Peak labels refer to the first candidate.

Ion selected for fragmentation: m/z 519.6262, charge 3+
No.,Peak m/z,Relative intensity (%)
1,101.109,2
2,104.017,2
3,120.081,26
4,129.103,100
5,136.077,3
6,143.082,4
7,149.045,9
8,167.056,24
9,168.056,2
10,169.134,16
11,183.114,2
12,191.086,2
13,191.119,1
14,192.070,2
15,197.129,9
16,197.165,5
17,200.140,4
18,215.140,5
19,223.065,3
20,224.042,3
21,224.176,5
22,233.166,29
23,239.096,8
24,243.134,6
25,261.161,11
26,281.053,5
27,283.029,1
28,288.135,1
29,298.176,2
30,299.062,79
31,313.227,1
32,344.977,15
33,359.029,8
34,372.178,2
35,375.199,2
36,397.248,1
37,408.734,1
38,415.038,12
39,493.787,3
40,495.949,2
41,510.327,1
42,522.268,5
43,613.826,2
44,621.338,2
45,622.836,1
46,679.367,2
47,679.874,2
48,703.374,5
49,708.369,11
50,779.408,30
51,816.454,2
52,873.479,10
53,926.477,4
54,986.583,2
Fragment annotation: -
Possible peptides: no peptide assigned

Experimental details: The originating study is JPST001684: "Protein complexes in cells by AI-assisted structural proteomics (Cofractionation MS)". The sample is from Bacillus subtilis subsp. subtilis str. 168. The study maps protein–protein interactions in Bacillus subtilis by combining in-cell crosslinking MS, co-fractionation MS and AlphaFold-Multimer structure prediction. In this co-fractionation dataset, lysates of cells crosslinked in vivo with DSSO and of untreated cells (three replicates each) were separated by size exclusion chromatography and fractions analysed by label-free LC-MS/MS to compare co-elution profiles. Experimental condition: strain: 168. Cleavage enzyme: trypsin. MS used: Q Exactive.